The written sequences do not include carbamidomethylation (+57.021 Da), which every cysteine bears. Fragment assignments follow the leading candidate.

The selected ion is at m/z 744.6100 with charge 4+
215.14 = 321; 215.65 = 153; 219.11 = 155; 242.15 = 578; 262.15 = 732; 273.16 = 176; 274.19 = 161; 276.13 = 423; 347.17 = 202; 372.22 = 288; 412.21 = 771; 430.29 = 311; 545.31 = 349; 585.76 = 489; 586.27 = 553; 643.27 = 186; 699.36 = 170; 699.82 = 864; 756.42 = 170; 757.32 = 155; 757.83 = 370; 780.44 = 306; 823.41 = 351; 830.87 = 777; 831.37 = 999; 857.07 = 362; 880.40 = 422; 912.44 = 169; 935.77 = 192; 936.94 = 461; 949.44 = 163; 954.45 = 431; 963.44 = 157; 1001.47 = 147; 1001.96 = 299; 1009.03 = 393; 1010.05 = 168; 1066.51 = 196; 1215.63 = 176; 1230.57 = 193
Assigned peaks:
y13^2+ M+1: 831.37
y11^2+: 699.82
y13^2+: 830.87
y6^2+: 412.21
b3: 242.15
y9^2+ M+1: 586.27
y9^2+: 585.76
y15^2+: 936.94
y24^3+: 954.45
internal-FQ: 276.13
y14^2+: 880.40
y6: 823.41
y4: 545.31
y3: 430.29
y8^3+: 347.17
y10^2+: 643.27
y4^2+: 273.16
b11: 1215.63
b7-NH3: 699.36
internal-AF: 219.11
y12^2+: 757.32
y3^2+: 215.65
y16^2+: 1001.47
Top hit: LGAFQAQEKELVFDIDMTDYDDVRR picked at isotope +1 [0.75]; or LGAFQAQ(+0.98)EKELVFDIDMTDYDDVRR [0.05]; or LGAFQ(+0.98)AQEKELVFDIDMTDYDDVRR [0.05]
Measured neutral mass: 2974.411 Da (M+1 peak)

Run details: Sample organism: Homo sapiens. Experimental condition: material: cultured cells; fraction: HILIC fraction 12. The peptides come from proteins digested with trypsin. Fragmentation was done with HCD.